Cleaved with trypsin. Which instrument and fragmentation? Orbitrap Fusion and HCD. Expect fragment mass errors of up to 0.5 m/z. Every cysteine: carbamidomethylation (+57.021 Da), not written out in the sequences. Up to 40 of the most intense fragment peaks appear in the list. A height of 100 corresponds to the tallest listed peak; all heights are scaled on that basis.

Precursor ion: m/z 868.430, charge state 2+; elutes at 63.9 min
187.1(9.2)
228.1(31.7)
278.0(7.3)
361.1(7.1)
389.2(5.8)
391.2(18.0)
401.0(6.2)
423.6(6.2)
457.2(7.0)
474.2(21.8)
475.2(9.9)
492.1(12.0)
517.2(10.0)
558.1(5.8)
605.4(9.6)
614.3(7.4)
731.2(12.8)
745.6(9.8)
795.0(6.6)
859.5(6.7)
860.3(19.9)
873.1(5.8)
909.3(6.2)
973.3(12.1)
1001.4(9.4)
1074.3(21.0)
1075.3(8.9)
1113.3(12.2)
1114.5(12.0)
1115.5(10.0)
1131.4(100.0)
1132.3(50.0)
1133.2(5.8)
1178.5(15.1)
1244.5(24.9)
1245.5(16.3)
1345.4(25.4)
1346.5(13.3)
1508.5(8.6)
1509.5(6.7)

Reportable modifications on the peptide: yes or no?
No modification to report.

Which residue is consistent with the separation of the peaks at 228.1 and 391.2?
Spacing 163.1 -> tyrosine (Y), residue mass 163.1.

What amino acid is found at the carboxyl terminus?
Arginine, R.

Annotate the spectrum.
b2 228.1, b3 391.2, y3 401.0, b4-18 474.2, b4 492.1, b5 605.4, y6 731.2, y7 860.3, y8 973.3, y9 1074.3, y9 M+1 1075.3, y10 1131.4, y10 M+1 1132.3, y11 1244.5, y11 M+1 1245.5, y12 1345.4, y12 M+1 1346.5, y13 1508.5, y13 M+1 1509.5

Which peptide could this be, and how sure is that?
INYTIGTIEENSPER
Estimated probability: 99%
Competing matches: none

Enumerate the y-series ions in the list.
y3, y6, y7, y8, y9, y10, y11, y12 and y13.

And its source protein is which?
PhoH-like protein (HMPREF0389_00693, D6GPS0), residues 80 to 94.

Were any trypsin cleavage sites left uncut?
No.